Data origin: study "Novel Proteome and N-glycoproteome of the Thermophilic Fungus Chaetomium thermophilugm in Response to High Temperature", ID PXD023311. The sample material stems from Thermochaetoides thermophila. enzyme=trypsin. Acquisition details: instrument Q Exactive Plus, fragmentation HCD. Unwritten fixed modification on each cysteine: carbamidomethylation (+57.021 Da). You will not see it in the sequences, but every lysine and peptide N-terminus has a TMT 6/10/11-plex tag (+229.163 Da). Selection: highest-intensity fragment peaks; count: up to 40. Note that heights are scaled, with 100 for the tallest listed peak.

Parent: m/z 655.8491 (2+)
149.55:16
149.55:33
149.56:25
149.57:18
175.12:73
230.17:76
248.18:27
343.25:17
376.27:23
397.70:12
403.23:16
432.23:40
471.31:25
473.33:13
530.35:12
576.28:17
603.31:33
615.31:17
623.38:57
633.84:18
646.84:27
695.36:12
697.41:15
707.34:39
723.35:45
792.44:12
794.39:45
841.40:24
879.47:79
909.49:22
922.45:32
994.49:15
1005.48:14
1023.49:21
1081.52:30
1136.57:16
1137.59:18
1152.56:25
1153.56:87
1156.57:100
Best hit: SDSGFAQTLR
Certainty: 99%
Modifications: only the fixed ones
Chemical formula: C53[13C]4H92N15[15N]O19
Bonds covered: 9 of 9
Protein: DENN domain-containing protein (CTHT_0008730, G0S048)
Precursor neutral mass: 1309.684 Da
Residues whose order the peaks leave open: none
Ions assigned: 175.12 -> y1, 230.17 -> whole tag, 432.23 -> b2, 576.28 -> b4, 646.84 -> precursor-H2O++, 695.36 -> a5, 723.35 -> b5, 792.44 -> y7, 794.39 -> b6, 879.47 -> y8, 922.45 -> b7, 994.49 -> y9, 1005.48 -> b8-H2O, 1023.49 -> b8, 1136.57 -> b9